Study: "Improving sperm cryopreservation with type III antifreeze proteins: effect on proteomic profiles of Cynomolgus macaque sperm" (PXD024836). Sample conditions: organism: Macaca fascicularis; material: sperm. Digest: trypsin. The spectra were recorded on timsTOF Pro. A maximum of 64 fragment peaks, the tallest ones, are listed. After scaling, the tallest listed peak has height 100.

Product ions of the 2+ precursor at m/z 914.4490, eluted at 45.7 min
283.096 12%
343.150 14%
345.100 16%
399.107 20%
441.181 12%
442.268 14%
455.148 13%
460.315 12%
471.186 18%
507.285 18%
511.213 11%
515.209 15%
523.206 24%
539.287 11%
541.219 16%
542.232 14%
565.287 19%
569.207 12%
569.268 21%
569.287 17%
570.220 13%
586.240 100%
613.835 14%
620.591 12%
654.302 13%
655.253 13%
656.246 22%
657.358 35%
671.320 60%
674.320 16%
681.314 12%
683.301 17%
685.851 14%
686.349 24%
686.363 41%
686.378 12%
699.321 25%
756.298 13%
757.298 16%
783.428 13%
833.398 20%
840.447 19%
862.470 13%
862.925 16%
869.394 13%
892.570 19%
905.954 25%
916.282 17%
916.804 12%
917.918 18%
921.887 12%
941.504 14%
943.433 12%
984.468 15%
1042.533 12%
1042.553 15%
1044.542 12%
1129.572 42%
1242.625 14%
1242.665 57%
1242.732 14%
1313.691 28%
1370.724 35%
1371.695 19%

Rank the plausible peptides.
* DNDIGAISTTGHGESILK: secure

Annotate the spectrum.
[(345.10, "b3"), (460.32, "y4"), (515.21, "b5"), (565.29, "y11++"), (569.21, "b6-NH3"), (586.24, "b6"), (657.36, "y13++"), (681.31, "b7-H2O"), (685.85, "y14++"), (699.32, "b7"), (783.43, "y7"), (840.45, "y8"), (869.39, "b9-H2O"), (905.95, "parent-NH3++"), (941.50, "y9"), (1042.55, "y10"), (1129.57, "y11"), (1242.67, "y12"), (1313.69, "y13"), (1370.72, "y14")]

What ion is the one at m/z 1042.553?
The ion y10 accounts for m/z 1042.553: the last 10 residues (TTGHGESILK), charge 1+.

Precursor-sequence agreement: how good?
The calculated m/z equals 914.4578; accordingly, the error equals -9.6 ppm.

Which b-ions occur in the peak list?
b3, b5, b6 and b7.